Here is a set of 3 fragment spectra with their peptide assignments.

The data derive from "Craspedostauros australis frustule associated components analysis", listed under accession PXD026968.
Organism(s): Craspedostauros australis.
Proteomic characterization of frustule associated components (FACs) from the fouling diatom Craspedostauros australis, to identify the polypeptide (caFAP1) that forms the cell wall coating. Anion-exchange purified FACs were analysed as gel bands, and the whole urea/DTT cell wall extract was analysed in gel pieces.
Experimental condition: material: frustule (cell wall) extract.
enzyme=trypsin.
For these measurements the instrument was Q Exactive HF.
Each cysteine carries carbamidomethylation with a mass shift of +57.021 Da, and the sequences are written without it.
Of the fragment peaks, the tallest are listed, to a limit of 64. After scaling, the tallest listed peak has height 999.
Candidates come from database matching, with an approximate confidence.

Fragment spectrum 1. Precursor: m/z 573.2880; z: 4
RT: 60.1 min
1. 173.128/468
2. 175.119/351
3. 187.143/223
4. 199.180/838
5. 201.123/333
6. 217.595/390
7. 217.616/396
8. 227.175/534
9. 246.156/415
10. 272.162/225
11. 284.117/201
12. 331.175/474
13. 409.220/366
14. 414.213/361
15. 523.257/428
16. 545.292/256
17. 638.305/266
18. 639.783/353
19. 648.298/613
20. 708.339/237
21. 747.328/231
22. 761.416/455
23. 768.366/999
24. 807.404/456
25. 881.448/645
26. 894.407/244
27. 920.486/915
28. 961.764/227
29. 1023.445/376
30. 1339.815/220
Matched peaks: y1 = 175.119 | y2 = 246.156 | y3 = 409.220 | y4 = 523.257 | y6 = 708.339 | y8 = 894.407 | y9 = 1023.445 | y12 2+ = 648.298 | b3 = 414.213 | b6 = 768.366 | b7 = 881.448 | y12-NH3 2+ = 639.783 | IS-CO internal = 173.128 | II-CO internal = 199.180 | IS internal = 201.123 | II internal = 227.175
Shortlist: {"LYHPEQIISGKEDAANNYAR as its M+1 isotope": "99%"}

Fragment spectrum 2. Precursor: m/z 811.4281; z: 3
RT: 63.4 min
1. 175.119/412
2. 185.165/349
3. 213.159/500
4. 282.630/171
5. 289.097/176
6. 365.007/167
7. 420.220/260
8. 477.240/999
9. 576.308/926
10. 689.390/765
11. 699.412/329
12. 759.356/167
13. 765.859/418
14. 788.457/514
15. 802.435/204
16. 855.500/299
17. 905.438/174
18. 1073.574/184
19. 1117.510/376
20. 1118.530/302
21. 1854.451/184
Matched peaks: y1 = 175.119 | y4 = 420.220 | y5 = 477.240 | y6 = 576.308 | y7 = 689.390 | y8 = 788.457 | b2 = 213.159 | b14 2+ = 765.859 | a2 = 185.165
Shortlist: {"VLEDSDLGKSEIDEIVLVGGSTR as its M+1 isotope": "90%"}

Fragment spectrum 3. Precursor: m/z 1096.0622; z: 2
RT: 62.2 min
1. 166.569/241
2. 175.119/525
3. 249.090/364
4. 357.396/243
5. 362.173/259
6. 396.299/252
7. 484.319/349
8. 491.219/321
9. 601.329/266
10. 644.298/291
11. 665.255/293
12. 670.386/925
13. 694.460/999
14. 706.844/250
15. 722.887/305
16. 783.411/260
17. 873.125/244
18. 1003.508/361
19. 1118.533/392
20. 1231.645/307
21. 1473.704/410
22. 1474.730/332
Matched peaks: y6 = 670.386 | y9 = 1003.508 | y10 = 1118.533 | y11 = 1231.645 | y13 = 1473.704 | b2 = 249.090 | b3 = 362.173 | b4 = 491.219
Shortlist: {"TM(ox)LELLNQLDGFEPAQNIK as its M+1 isotope": "90%"}